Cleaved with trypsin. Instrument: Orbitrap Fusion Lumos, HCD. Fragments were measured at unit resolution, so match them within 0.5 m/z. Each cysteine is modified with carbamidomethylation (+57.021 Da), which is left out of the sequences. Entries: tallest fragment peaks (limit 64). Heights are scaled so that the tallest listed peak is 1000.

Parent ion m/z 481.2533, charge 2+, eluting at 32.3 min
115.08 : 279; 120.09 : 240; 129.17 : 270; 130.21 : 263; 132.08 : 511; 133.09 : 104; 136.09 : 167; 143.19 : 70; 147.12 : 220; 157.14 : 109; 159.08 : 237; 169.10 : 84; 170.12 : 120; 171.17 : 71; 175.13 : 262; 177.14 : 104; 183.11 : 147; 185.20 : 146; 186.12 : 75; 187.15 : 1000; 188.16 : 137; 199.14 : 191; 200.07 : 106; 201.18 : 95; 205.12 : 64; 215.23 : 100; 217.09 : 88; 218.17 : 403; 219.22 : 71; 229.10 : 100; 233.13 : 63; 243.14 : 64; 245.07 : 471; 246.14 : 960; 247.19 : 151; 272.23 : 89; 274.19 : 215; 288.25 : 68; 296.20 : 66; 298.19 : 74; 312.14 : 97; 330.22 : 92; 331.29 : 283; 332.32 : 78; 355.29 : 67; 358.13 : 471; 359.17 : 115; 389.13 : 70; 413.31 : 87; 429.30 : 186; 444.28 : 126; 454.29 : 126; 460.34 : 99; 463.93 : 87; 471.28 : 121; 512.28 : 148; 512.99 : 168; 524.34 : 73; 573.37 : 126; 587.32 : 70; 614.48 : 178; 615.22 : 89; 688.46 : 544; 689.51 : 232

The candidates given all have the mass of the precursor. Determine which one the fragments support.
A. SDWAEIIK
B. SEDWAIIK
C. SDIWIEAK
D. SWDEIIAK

SWDEIIAK, labeled D. Matched b and y ions per candidate: 4 for A, 4 for B, 4 for C and 8 for D.

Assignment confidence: very strong
Assignments:
147.12	y1 +K
218.17	y2 +A
331.29	y3 +I
444.28	y4 +I
573.37	y5 +E
688.46	y6 +D
274.19	b2 +SW
389.13	b3 +D
129.17	y1-H2O
246.14	a2
159.08	immonium W
689.51	y6 13C